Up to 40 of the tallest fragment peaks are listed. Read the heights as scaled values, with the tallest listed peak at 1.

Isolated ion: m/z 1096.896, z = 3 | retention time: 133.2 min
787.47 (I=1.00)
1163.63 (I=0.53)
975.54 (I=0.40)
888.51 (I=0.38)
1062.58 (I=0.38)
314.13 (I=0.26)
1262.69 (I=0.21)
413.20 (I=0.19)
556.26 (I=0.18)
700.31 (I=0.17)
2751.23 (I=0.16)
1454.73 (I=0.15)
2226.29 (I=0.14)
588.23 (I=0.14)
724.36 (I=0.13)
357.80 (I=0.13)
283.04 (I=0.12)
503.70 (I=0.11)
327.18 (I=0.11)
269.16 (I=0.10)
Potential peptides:
#1 DSLPLTGTQATISDAPTDLEVTSSTPTSITIR (confidence 0.60)
Fragment ions: int PTD (314.13) | b4 (413.20) | int PTDLE (556.26) | y7 (787.47) | y8 (888.51) | y9 (975.54) | y10 (1062.58) | y11 (1163.63) | y12 (1262.69)

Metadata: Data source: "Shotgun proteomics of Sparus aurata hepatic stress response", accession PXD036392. The sample was obtained from Sparus aurata. Recorded for this sample: material: liver; trial: overcrowding; time: 54 days. Proteins were cut into peptides with trypsin. Instrument: Q Exactive.